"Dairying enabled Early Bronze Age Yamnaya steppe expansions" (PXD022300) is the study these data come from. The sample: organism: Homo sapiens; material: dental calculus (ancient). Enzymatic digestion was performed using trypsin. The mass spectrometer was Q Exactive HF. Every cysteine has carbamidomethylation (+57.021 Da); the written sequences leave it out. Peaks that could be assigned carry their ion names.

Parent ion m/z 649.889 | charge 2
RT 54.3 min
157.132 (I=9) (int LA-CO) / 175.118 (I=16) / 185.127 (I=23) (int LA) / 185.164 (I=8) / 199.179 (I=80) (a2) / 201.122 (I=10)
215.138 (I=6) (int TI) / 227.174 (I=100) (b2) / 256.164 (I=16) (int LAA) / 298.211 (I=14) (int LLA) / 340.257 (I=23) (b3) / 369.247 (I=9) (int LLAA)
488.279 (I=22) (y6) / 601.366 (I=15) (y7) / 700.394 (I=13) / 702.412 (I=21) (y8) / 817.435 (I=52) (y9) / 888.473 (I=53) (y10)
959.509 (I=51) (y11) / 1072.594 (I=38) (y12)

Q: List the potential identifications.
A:
1) ILLAAN(deam)TIGGGLGK (0.99)